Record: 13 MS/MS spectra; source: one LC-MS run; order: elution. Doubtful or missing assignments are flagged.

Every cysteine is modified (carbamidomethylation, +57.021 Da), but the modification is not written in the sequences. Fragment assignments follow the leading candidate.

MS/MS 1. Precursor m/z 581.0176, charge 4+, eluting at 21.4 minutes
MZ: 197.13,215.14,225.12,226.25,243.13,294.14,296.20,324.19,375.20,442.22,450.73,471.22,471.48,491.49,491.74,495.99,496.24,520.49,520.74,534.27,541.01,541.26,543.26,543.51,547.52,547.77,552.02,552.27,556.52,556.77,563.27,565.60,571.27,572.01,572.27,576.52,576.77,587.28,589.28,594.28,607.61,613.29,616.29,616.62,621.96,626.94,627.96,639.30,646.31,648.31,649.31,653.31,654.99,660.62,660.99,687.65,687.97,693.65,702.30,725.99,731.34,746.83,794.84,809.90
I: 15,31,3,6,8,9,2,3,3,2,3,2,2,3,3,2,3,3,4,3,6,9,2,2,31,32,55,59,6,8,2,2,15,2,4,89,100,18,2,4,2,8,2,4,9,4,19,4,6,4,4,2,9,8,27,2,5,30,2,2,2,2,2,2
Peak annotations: {"a2": 215.14, "b2-H2O": 225.12, "b2": 243.13, "y5++": 294.14, "b3-H2O": 324.19, "y3": 375.20, "y8-NH3++": 442.22, "y8++": 450.73, "y18++++": 520.49, "y18++++ isotope": 520.74, "int(RDRD)": 543.26, "prec-H3PO4++++": 556.52, "prec-H3PO4++++ isotope": 556.77, "y15+++": 571.27, "prec-H2O++++": 576.52, "prec-NH3++++": 576.77, "y5": 587.28, "y16+++": 626.94, "y17+++": 660.62, "y18+++": 693.65, "b12-H2O++": 702.30, "y19+++": 731.34, "b14-H2O++": 794.84}
First choice: EIVTS(+79.97)PGRDRDDQGKPDNNK
Conf.: 70%
Competing matches: EIVT(+79.97)SPGRDRDDQGKPDNNK [20%]
Same sequence; the site is what is uncertain.

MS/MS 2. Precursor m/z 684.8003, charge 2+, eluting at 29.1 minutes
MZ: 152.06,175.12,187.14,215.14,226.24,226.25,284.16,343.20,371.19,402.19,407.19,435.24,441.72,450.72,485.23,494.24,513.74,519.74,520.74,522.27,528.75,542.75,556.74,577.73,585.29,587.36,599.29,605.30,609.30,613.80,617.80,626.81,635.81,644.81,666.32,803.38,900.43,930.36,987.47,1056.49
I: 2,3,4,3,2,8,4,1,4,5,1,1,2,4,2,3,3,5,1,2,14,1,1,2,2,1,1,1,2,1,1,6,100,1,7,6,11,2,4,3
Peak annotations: {"y1": 175.12, "a2": 187.14, "b2": 215.14, "b3-H3PO4": 284.16, "b4-H3PO4": 371.19, "y7++": 402.19, "y3": 435.24, "y8-H2O++": 441.72, "y8++": 450.72, "y9-H2O++": 485.23, "y9++": 494.24, "y4": 522.27, "y10-H3PO4++": 528.75, "y10++": 577.73, "y11-H3PO4++": 585.29, "y5": 609.30, "prec-H3PO4++": 635.81, "y6": 666.32, "y7": 803.38, "y8": 900.43, "y9": 987.47, "y10-H3PO4": 1056.49}
First choice: TLS(+79.97)SPHGSSPYR
Conf.: 95%
Competing matches: TLSS(+79.97)PHGSSPYR [5%]
Same sequence; the site is what is uncertain.
Chemical formula: C55H86N17O22P | Calculated mass: 1367.5871 Da | Source protein: Serine/threonine-protein kinase PBL34 (PBL34, Q9LFP7)

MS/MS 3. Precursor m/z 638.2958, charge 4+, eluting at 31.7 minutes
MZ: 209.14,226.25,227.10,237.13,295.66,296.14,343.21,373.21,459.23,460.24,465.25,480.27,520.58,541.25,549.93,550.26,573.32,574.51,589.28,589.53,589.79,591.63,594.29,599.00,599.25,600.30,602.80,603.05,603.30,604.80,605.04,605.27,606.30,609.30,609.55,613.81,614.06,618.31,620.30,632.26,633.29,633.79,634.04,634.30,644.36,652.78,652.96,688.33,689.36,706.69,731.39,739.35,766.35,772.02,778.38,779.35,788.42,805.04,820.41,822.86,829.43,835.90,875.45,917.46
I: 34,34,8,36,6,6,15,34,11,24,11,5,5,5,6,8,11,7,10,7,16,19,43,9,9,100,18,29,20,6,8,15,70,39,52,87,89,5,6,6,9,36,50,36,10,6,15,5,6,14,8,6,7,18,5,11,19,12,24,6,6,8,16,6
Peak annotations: {"a2": 209.14, "b2": 237.13, "y3": 373.21, "y4": 460.24, "b4": 465.25, "y5": 573.32, "b5": 594.29, "prec-H3PO4++++": 613.81, "prec-H3PO4++++ isotope": 614.06, "prec-H2O++++": 633.79, "prec-NH3++++": 634.04, "prec-NH3++++ isotope": 634.30, "y6": 644.36, "y18+++": 652.96, "y7": 731.39, "y21+++": 772.02, "b7": 778.38, "y8": 788.42, "y22+++": 805.04, "y15++": 822.86, "y9": 875.45}
First choice: HVVEEPSKDEKTS(+79.97)ESGSALSPEK
Conf.: 55%
Competing matches: HVVEEPSKDEKT(+79.97)SESGSALSPEK [25%]; HVVEEPS(+79.97)KDEKTSESGSALSPEK [15%]
Same sequence; the site is what is uncertain.

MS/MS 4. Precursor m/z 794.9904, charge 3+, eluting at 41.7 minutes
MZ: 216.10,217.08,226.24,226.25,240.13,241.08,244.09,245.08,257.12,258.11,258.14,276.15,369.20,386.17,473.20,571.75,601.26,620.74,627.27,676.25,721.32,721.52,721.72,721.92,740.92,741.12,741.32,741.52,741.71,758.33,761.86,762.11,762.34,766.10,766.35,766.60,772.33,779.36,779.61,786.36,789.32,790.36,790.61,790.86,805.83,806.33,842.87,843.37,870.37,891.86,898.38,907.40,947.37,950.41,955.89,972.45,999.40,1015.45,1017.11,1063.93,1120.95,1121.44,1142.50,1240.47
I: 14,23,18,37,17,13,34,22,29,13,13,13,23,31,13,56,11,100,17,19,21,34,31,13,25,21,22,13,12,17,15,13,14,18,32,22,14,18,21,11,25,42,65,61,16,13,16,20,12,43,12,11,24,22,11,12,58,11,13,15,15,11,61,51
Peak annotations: {"int(SQ)": 216.10, "int(ES)": 217.08, "int(NE)": 244.09, "b3": 257.12, "int(QE)": 258.11, "y3": 369.20, "b4": 386.17, "b5": 473.20, "y11-H3PO4++": 571.75, "b6": 601.26, "y11++": 620.74, "y12-H2O++": 676.25, "y7": 772.33, "prec-NH3+++": 789.32, "y14++": 805.83, "y16-H3PO4++": 842.87, "y16-H3PO4++ isotope": 843.37, "y16++": 891.86, "y17-NH3++": 947.37, "y18-H3PO4++": 950.41, "y17++": 955.89, "y18++": 999.40, "y19++": 1063.93, "y20++": 1120.95, "y11-H3PO4": 1142.50, "y11": 1240.47}
First choice: AANESQGDLQEPGS(+79.97)FSNSDHGR
Conf.: 75%
Competing matches: AANESQGDLQEPGSFS(+79.97)NSDHGR [10%]; AANESQGDLQEPGSFSNS(+79.97)DHGR [5%]
Same sequence; the site is what is uncertain.

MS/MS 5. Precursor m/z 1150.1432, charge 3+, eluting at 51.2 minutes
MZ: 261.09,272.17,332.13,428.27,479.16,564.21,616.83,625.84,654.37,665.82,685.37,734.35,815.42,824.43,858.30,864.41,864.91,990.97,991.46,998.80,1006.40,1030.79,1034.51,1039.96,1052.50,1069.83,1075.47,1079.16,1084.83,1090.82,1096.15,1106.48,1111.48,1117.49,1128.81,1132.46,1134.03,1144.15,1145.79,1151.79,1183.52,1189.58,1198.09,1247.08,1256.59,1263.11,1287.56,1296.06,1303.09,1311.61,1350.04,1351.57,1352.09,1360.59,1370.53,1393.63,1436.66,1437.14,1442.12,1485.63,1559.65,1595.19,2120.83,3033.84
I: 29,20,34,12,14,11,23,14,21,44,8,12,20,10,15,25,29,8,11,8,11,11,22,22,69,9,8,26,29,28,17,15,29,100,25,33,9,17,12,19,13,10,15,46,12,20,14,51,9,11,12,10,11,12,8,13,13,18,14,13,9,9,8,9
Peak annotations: {"b2": 261.09, "y2": 272.17, "b3": 332.13, "y3": 428.27, "b4": 479.16, "y11-H3PO4++": 616.83, "y5": 654.37, "y11++": 665.82, "y12-H3PO4++": 685.37, "y12++": 734.35, "y14-H3PO4++": 815.42, "b7": 858.30, "y14++": 864.41, "y14++ isotope": 864.91, "y17-H3PO4++": 990.97, "y17-H3PO4++ isotope": 991.46, "y17++": 1039.96, "y18++": 1075.47, "prec-H3PO4+++": 1117.49, "prec-CH4SO+++": 1128.81, "y20-H3PO4++": 1134.03, "prec-H2O+++": 1144.15, "y22-H3PO4++": 1247.08, "y22-NH3++": 1287.56, "y22++": 1296.06, "y23-H3PO4++": 1311.61, "y23-H2O++": 1351.57, "y23++": 1360.59, "b12": 1370.53, "y25-H3PO4++": 1436.66, "y24++": 1442.12, "y25++": 1485.63}
First choice: MEAM(+15.99)SYEPETNAPSS(+79.97)PYHPAGNRT(+79.97)PERPR
Conf.: 90%
Competing matches: MEAM(+15.99)SYEPETNAPS(+79.97)SPYHPAGNRT(+79.97)PERPR [5%]
Same sequence; the site is what is uncertain.
Chemical formula: C138H212N42O54P2S2 | Calculated mass: 3447.4051 Da

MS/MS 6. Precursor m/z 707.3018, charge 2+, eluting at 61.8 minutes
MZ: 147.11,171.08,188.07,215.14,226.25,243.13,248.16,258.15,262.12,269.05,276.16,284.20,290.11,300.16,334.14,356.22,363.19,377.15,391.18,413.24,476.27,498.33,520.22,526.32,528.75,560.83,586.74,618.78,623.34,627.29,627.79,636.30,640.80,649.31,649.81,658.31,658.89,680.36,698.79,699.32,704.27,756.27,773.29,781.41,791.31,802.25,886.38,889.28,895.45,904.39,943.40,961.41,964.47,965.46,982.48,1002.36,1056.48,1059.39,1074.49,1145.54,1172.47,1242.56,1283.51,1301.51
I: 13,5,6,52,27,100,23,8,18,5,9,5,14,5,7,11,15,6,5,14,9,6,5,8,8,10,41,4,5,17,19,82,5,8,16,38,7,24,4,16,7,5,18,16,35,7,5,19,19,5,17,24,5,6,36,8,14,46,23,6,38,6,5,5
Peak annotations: {"y1": 147.11, "b2-H3PO4": 171.08, "y2": 248.16, "b2": 269.05, "b3-H3PO4": 334.14, "y3": 363.19, "y4": 476.27, "y5": 623.34, "prec-H3PO4++": 658.31, "y6": 680.36, "prec-NH3++": 698.79, "y7": 781.41, "y8": 895.45, "y9-H2O": 964.47, "y9-NH3": 965.46, "y9": 982.48, "y10": 1145.54}
First choice: TS(+79.97)YSNTGFLDTK
Conf.: 50%
Competing matches: T(+79.97)SYSNTGFLDTK [45%]
Same sequence; the site is what is uncertain.

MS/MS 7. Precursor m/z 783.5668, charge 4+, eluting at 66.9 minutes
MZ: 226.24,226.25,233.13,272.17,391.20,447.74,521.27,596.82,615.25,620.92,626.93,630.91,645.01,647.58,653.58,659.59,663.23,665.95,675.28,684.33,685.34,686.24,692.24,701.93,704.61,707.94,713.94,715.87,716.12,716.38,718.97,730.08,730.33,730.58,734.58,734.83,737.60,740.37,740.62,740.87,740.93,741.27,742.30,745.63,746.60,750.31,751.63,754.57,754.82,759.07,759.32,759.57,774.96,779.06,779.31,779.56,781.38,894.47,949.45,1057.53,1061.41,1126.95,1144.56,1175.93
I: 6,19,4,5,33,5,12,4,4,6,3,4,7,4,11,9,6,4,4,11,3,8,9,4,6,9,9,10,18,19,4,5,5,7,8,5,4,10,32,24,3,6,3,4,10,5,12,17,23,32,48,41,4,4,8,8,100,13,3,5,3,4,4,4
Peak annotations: {"y7++": 391.20, "y8++": 447.74, "y5": 521.27, "b16+++": 663.23, "y6": 684.33, "b17+++": 692.24, "b12-H3PO4++": 741.27, "b18+++": 746.60, "prec-H3PO4++++": 759.07, "prec-H3PO4++++ isotope": 759.32, "prec-H3PO4++++ 2nd isotope": 759.57, "prec-H2O++++": 779.06, "prec-NH3++++": 779.31, "prec-NH3++++ isotope": 779.56, "y7": 781.38, "y8": 894.47, "y9": 1057.53, "b19-H3PO4++": 1126.95, "y10": 1144.56, "b19++": 1175.93}
First choice: T(+79.97)NSDREFTS(+79.97)DHEVDGHSYLPYSSATR
Conf.: 25%
Competing matches: T(+79.97)NS(+79.97)DREFTSDHEVDGHSYLPYSSATR [20%]; TNS(+79.97)DREFTS(+79.97)DHEVDGHSYLPYSSATR [15%]; T(+79.97)NSDREFT(+79.97)SDHEVDGHSYLPYSSATR [10%]
Same sequence; the site is what is uncertain.

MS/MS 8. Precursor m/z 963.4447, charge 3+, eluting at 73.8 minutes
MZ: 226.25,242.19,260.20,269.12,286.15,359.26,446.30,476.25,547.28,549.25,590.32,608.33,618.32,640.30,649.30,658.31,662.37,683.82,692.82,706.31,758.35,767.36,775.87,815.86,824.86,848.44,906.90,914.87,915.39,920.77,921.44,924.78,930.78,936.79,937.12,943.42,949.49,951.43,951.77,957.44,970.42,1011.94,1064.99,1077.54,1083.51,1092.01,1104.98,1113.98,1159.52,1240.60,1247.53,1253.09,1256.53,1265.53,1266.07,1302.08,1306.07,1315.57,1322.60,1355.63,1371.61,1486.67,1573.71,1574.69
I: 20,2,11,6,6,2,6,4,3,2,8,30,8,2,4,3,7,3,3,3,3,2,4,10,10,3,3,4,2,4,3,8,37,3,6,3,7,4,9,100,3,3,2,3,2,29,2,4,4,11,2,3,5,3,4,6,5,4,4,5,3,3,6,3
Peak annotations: {"y2-H2O": 242.19, "y2": 260.20, "b2-NH3": 269.12, "b2": 286.15, "y3": 359.26, "y4": 446.30, "b9-H2O++": 549.25, "b5-H3PO4": 608.33, "b11-H2O++": 649.30, "b11++": 658.31, "y6": 662.37, "b12-H2O++": 692.82, "b5": 706.31, "b13-H2O++": 758.35, "b13++": 767.36, "b14-H3PO4++": 775.87, "b14-H2O++": 815.86, "b14++": 824.86, "y8": 848.44, "b16-H3PO4++": 921.44, "prec-H3PO4+++": 930.78, "y9": 949.49, "prec-H2O+++": 957.44, "b16++": 970.42, "b17-H2O++": 1011.94, "b19-H3PO4++": 1064.99, "y10": 1077.54, "y20-NH3++": 1083.51, "y20++": 1092.01, "b19-H2O++": 1104.98, "b19++": 1113.98, "y11": 1240.60, "y23-H3PO4++": 1253.09, "b22-H2O++": 1256.53, "b22++": 1265.53, "b23-H3PO4++": 1266.07, "y23++": 1302.08, "b23-H2O++": 1306.07, "y12": 1355.63, "b24++": 1371.61, "y13": 1486.67, "y14": 1573.71}
First choice: ERPRS(+79.97)PPTNSLSMDYQTADSESVLK
Conf.: 98%
Chemical formula: C117H191N34O47PS | Calculated mass: 2887.3059 Da

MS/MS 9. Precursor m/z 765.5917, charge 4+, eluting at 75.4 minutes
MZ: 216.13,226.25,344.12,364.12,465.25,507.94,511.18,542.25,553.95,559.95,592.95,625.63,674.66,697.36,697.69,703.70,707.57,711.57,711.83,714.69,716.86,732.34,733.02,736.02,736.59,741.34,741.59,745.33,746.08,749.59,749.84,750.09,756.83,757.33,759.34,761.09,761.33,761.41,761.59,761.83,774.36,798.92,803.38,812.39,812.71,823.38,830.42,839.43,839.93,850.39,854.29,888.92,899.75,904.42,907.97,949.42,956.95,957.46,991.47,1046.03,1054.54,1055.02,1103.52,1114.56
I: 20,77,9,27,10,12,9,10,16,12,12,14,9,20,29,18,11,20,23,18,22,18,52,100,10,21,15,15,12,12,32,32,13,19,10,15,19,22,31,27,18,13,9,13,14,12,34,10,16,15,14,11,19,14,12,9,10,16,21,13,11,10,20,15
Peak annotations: {"int(NND)": 344.12, "b3": 364.12, "y8++": 465.25, "y14+++": 507.94, "b4": 511.18, "y17+++": 625.63, "y18+++": 674.66, "y25++++": 711.57, "y25++++ isotope": 711.83, "y20+++": 736.02, "prec-CH4SO++++": 749.59, "prec-CH4SO++++ isotope": 749.84, "prec-CH4SO++++ 2nd isotope": 750.09, "prec-H2O++++": 761.09, "prec-NH3++++": 761.33, "prec-NH3++++ isotope": 761.59, "y21+++": 774.36, "y16-H3PO4++": 839.43, "y16-H3PO4++ isotope": 839.93, "y23+++": 850.39, "b7": 854.29, "y20-H3PO4++": 1054.54, "y20++": 1103.52}
First choice: TDM(+15.99)FNNDPSFVSS(+79.97)PHSTGIPGSM(+15.99)RPLR
Conf.: 65%
Competing matches: TDM(+15.99)FNNDPSFVS(+79.97)SPHSTGIPGSM(+15.99)RPLR [20%]
Same sequence; the site is what is uncertain.

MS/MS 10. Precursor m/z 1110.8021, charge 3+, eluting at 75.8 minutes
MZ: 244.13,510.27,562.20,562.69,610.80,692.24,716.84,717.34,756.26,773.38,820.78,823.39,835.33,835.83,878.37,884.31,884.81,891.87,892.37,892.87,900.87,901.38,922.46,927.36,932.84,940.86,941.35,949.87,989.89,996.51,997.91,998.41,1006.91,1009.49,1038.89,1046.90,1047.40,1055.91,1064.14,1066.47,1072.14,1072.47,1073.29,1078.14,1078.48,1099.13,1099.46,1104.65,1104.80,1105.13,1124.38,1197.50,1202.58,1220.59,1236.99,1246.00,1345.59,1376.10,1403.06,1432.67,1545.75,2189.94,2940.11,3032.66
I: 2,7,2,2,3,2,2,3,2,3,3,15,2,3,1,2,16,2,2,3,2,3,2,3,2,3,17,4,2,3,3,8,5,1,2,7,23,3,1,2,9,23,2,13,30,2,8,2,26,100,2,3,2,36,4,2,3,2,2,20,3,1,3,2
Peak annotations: {"y4": 510.27, "b8-H2O++": 562.20, "b8-NH3++": 562.69, "y11++": 610.80, "b5-H2O": 692.24, "y13++": 716.84, "y13++ isotope": 717.34, "b11-NH3++": 756.26, "y14++": 773.38, "b12-NH3++": 820.78, "y7": 823.39, "b13-H2O++": 884.31, "b13-NH3++": 884.81, "b14-H3PO4++": 900.87, "y8": 922.46, "b14-H2O++": 940.86, "b14-NH3++": 941.35, "b14++": 949.87, "b16-H3PO4++": 1006.91, "y9": 1009.49, "b16-H2O++": 1046.90, "b16-NH3++": 1047.40, "b16++": 1055.91, "prec-H3PO4+++": 1078.14, "prec-H3PO4+++ isotope": 1078.48, "prec-H2O+++": 1104.80, "prec-NH3+++": 1105.13, "b8-NH3": 1124.38, "y11-H2O": 1202.58, "y11": 1220.59, "b20-NH3++": 1246.00, "y13": 1432.67, "y14": 1545.75}
First choice: QRS(+79.97)EERCDEEEEQLPDPNSVPTDFTSR
Conf.: 90%
Chemical formula: C131H205N40O58PS | Calculated mass: 3329.3780 Da

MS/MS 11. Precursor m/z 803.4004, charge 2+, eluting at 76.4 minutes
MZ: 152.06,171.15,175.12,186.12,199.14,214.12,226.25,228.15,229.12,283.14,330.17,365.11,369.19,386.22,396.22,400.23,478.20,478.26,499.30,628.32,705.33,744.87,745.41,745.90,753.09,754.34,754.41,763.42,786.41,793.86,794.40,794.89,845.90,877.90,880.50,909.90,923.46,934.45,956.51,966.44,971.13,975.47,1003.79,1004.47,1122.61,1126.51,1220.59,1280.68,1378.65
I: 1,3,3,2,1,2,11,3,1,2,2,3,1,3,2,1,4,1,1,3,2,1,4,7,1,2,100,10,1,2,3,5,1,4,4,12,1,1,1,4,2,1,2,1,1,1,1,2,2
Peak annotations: {"y1": 175.12, "b2": 228.15, "y3-NH3": 369.19, "y3": 386.22, "y4": 499.30, "b6-H3PO4": 628.32, "prec-H3PO4++": 754.41, "prec-H2O++": 794.40, "prec-NH3++": 794.89, "y8": 880.50, "b11-H3PO4": 1122.61, "b11": 1220.59, "y12-H3PO4": 1280.68, "y12": 1378.65}
First choice: RAPSFS(+79.97)GPLNLPNR
Conf.: 60%
Competing matches: RAPS(+79.97)FSGPLNLPNR [30%]
Same sequence; the site is what is uncertain.

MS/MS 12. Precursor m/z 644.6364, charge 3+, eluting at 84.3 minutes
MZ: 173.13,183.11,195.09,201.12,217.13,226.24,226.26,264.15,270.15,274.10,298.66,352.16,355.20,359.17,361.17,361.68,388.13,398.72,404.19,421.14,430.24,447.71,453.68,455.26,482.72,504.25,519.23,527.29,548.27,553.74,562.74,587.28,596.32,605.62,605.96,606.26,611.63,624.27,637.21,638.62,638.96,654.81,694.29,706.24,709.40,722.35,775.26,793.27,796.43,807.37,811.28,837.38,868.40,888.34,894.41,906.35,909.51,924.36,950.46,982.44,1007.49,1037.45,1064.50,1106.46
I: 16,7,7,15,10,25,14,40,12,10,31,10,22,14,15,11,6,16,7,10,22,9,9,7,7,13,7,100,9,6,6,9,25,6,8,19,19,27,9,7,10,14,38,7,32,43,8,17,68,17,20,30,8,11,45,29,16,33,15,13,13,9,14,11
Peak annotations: {"b2": 195.09, "b8-H2O++": 352.16, "int(PFN)": 359.17, "b8++": 361.17, "y6++": 361.68, "b10-H2O++": 482.72, "b11++": 548.27, "int(PFNID)": 587.28, "b7-H2O": 606.26, "b7": 624.27, "prec-NH3+++": 638.96, "y11++": 654.81, "y6": 722.35, "y7": 837.38, "b9": 868.40, "y8": 950.46, "b10": 982.44, "y9": 1064.50}
First choice: GHSSPGTPFNIDPITS(+79.97)PK
Conf.: 80%
Competing matches: GHSSPGTPFNIDPIT(+79.97)SPK [5%]
Same sequence; the site is what is uncertain.

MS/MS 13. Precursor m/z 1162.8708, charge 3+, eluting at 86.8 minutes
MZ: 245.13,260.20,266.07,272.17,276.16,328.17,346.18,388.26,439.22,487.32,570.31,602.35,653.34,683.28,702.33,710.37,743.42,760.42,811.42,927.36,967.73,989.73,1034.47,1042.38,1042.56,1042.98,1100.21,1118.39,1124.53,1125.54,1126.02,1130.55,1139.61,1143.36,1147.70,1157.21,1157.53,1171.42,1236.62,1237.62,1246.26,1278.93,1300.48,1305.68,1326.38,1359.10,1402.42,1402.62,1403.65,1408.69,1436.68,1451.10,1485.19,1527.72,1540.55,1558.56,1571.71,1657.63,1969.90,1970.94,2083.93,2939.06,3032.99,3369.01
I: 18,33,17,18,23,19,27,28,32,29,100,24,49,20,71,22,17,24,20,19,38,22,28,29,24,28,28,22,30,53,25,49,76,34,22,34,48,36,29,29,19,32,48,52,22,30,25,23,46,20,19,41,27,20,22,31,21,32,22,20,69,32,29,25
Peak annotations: {"b2": 245.13, "y2": 260.20, "b3-H2O": 328.17, "b3": 346.18, "y3": 388.26, "y4": 487.32, "y11++": 570.31, "y5": 602.35, "y13-H3PO4++": 653.34, "y13++": 702.33, "y14-H3PO4++": 710.37, "y7": 760.42, "y10": 1042.56, "y11": 1139.61, "prec-NH3+++": 1157.21, "y13-H3PO4": 1305.68, "y13": 1403.65, "y28++": 1485.19, "b19": 1969.90, "b20": 2083.93}
First choice: MLTATGPVGQTHWTDSTANNPS(+79.97)PPANSADVQLK
Conf.: 90%
Chemical formula: C145H229N42O54PS | Calculated mass: 3485.5923 Da

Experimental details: The specimen is from Arabidopsis thaliana. The sample: strain: Col-0; genotype: wild type; material: root; treatment: abscisic acid (ABA); dose: 50 µM; time: 0 min; extract: phosphopeptide enrichment (HAMMOC). Proteins were proteolysed with trypsin. Which instrument and fragmentation? Q Exactive and HCD.